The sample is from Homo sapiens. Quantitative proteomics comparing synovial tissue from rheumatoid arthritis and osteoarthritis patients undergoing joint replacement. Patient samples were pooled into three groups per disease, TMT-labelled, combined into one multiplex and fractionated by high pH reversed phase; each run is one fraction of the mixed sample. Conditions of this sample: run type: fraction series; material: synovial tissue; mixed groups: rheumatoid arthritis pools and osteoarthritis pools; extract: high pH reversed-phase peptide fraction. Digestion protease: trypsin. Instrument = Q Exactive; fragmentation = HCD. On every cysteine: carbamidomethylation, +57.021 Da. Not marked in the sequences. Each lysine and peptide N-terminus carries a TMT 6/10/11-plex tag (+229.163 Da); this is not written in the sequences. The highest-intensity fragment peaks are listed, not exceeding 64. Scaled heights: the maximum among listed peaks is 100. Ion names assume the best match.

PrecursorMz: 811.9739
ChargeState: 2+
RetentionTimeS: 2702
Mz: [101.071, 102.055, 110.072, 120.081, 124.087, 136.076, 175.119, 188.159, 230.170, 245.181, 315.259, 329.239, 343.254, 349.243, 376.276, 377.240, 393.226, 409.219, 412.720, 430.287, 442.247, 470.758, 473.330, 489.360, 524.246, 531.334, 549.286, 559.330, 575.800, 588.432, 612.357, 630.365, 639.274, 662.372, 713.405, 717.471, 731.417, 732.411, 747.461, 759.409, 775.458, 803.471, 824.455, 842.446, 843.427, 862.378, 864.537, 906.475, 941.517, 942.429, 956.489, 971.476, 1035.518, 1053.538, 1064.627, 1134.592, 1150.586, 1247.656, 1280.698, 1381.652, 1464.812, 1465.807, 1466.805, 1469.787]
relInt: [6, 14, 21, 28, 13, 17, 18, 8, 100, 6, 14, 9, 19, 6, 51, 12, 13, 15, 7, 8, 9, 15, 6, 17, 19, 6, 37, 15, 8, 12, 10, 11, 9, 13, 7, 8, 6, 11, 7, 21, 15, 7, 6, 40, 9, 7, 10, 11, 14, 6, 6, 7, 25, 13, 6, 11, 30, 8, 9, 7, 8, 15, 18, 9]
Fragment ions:
376.276 y1
489.360 y2
588.432 y3
717.471 y4
864.537 y5
1064.627 y7
1280.698 y9
343.254 b1
430.287 b2
559.330 b3
630.365 b4
759.409 b5
906.475 b6
1035.518 b7
1134.592 b8
1247.656 b9
612.357 b4-H2O
315.259 a1
531.334 a3
731.417 a5
803.471 p-NH3^2
102.055 immonium E
120.081 immonium F
230.170 tag ion
Suggested sequence: LSEAEFEVLK, probability 99%
Modified residues: only the fixed ones
Molecular formula: C69[13C]8H125N13[15N]2O22
Error: -0.0 ppm
Explained intensity: 46%
Bond coverage: 9 of 9
Protein's organism: Homo sapiens
Neutral mass: 1621.933 Da